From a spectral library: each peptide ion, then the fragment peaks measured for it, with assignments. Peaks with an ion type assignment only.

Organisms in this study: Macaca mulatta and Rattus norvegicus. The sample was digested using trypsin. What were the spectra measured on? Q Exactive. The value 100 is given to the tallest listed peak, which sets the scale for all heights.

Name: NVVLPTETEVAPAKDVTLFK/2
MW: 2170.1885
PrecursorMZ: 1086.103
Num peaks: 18
186.123 28 a2
214.118 61 b2
285.190 7 a3
294.180 12 y2
313.186 100 b3
328.150 7 PTE internal
426.269 12 b4
429.197 6 PTET internal
558.235 10 PTETE internal
873.466 26 y16^2+
930.007 10 y17^2+
1018.588 35 y9
1089.626 28 y10
1188.696 17 y11
1317.734 8 y12
1727.912 9 y16-18
1745.925 88 y16
1860.014 9 b18-18
Confidence in the match: confident, 99%

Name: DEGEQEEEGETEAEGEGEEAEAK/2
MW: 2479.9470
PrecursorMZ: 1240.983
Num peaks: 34
187.070 29 EG internal
218.149 29 y2
240.096 14 EQ-18 internal
241.080 24 EE-18 internal
245.075 33 b2
258.107 28 EQ internal
259.090 15 EE internal
302.097 22 b3
315.128 25 GEQ internal
329.179 16 y3-18
347.191 19 y3
387.149 20 EQE internal
418.227 31 y4
431.137 26 b4
547.271 31 y5
559.195 16 b5
688.238 25 b6
733.332 66 y7
799.267 16 b7-18
817.277 20 b7
919.396 100 y9
946.323 19 b8
1030.431 14 y10-18
1048.436 48 y10
1119.474 76 y11
1132.396 14 b10
1248.519 37 y12
1349.566 75 y13
1478.589 20 y14
1535.630 92 y15
1646.660 16 y16-18
1664.675 48 y16
1793.716 34 y17
1922.753 27 y18
Confidence in the match: confident, 99%

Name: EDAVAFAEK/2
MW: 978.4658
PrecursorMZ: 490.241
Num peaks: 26
72.081 100 imm(V)
84.045 18 imm(E-18)
84.081 27 imm(K-17)
88.039 6 imm(D)
102.055 19 a1
120.081 10 imm(F)
129.102 31 y1-18
130.086 11 y1-17
143.117 18 AV-28 internal
147.112 25 y1
171.112 10 AV internal
217.081 11 a2
219.112 13 AF internal
227.065 16 b2-18
245.075 17 b2
258.144 13 y2-18
276.154 17 y2
290.148 13 AFA internal
298.102 12 b3-18
347.190 27 y3
397.169 13 b4-18
419.190 7 AFAE internal
494.258 32 y4
565.295 84 y5
664.363 19 y6
735.400 13 y7
Confidence in the match: confident, 99%

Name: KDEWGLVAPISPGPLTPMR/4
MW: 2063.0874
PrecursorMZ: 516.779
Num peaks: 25
155.081 11 PG internal
169.097 18 AP internal
173.128 43 IS-28 internal
175.119 32 y1
183.148 76 PI-28 internal
185.092 18 SP internal
201.122 22 IS internal
211.144 45 PI internal
245.075 10 DE internal
298.175 37 PIS internal
357.702 11 y6^2+
403.211 77 y3
434.736 21 y8^2+
452.247 29 PISPG internal
488.175 10 DEWG internal
504.256 70 y4
616.268 23 b5
617.345 23 y5
714.399 33 y6
729.352 100 b6
771.415 31 y7
828.418 40 b7
868.469 81 y8
899.459 26 b8
955.500 58 y9
Confidence in the match: confident, 99%

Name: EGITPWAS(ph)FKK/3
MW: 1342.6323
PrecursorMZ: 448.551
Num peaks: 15
120.080 14 imm(F)
129.102 68 y1-18
130.086 27 y1-17
147.112 41 y1
159.091 26 imm(W)
169.061 25 b2-18
282.144 18 b3-18
383.191 52 b4-18
423.234 100 y7-98^2+
472.224 11 y7^2+
473.760 22 y8-98^2+
491.296 21 y4-98
562.332 85 y5-98
748.408 67 y6-98
845.460 13 y7-98
Confidence in the match: confident, 99%